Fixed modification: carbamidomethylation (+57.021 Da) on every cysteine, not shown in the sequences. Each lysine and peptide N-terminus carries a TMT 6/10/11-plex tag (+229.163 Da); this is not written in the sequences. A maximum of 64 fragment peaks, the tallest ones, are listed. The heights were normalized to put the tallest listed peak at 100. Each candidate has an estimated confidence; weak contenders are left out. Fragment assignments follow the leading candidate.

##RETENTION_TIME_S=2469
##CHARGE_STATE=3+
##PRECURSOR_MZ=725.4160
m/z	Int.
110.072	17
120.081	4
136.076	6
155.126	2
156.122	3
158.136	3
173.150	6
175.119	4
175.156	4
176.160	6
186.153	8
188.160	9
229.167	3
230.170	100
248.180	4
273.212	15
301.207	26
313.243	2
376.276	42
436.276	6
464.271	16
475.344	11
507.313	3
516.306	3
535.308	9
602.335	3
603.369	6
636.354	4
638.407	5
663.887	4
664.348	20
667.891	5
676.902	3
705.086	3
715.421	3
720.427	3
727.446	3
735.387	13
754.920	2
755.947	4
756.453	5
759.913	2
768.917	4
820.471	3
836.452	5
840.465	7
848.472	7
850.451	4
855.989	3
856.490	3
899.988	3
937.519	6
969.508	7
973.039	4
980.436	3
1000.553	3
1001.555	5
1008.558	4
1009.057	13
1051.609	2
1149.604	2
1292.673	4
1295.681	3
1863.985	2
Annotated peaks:
ion	m/z
cleaved tag	230.17
y1	376.28
b1	301.21
b4	664.35
b2	464.27
a1	273.21
b5	735.39
y2	475.34
b3	535.31
y6	969.51
y5	840.47
b6	848.47
b7²⁺	603.37
a2	436.28
immonium Y	136.08
y12²⁺	937.52
y3	638.41
b8²⁺	667.89
y9²⁺ iso1	756.45
y9²⁺	755.95
b11²⁺	850.45
a4	636.35
y7²⁺	663.89
b10²⁺	768.92
y11²⁺ iso1	856.49
y10²⁺	820.47
y8²⁺	720.43
y11²⁺	855.99
b12²⁺	899.99
a3	507.31
LKEN[+0.9840] internal	715.42
KEN[+0.9840] internal	602.34
b10-H2O²⁺	759.91
Best hit: AYAEALKEN[+0.9840]SYVK, probable
Modifications: deamidation on N9 | Calculated mass: 2173.2239 Da | Bond coverage: 11 of 12 | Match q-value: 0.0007 | Protein match: Tropomodulin-1 (Tmod1, P49813) | Residues the ladder does not order: N9-S10

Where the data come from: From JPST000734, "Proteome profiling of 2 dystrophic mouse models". Sample source (organism): Mus musculus. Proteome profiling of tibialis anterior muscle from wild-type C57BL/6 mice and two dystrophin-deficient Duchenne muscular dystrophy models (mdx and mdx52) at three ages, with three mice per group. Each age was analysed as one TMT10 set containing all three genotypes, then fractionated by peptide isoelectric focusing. Sample conditions: strain: C57BL/6 background; material: tibialis anterior muscle; health: mixed: healthy and Duchenne muscular dystrophy models; multiplexed genotypes: wild type, mdx, mdx52 (3 mice each); fraction: IEF fraction 63. Digestion: trypsin. Acquisition: HCD on Q Exactive.